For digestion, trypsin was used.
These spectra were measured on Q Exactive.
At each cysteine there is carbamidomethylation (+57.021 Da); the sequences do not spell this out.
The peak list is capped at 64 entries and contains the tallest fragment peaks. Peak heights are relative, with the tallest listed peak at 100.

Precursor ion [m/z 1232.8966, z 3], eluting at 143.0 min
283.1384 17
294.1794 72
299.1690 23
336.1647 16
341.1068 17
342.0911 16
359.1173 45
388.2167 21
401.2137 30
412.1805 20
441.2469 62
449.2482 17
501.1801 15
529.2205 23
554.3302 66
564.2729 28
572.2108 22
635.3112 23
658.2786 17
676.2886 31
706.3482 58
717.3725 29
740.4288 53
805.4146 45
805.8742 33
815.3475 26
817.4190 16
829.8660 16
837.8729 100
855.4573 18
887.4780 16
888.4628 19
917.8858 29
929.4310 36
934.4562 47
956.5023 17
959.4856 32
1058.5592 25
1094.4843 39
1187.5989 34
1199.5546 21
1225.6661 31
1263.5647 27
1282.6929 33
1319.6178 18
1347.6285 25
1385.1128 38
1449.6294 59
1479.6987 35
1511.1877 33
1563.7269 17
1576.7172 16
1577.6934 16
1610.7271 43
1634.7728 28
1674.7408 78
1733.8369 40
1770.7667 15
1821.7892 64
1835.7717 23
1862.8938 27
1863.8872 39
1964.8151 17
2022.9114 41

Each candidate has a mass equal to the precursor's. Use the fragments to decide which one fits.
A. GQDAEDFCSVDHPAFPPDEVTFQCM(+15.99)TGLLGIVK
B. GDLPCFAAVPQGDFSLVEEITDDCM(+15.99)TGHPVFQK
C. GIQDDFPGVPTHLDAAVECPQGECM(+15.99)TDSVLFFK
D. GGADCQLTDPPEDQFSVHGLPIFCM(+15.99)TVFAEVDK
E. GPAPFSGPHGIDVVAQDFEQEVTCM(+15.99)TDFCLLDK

Answer C: GIQDDFPGVPTHLDAAVECPQGECM(+15.99)TDSVLFFK.

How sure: 0.99
Fragment ions:
mz,ion
283.14,internal-PQG
294.18,y2
299.17,b3
336.16,internal-PTH
359.12,internal-QDD
401.21,internal-FPGV
412.18,internal-PQGE
441.25,y3
449.25,internal-PTHL
529.22,b5
554.33,y4
564.27,internal-PTHLD
572.21,internal-PQGEC
635.31,internal-PTHLDA
658.28,b6-H2O
676.29,b6
740.43,y6
805.87,y14-CH4SO²⁺
837.87,y14²⁺
855.46,y7
917.89,y15²⁺
929.43,b9
956.50,y8
1263.56,y10
1449.63,y12
1511.19,y27²⁺
1563.73,b15
1577.69,y13
1634.77,b16
1674.74,y14
1733.84,b17
1770.77,y15-CH4SO
1862.89,b18
1863.89,b18 isotope
2022.91,b19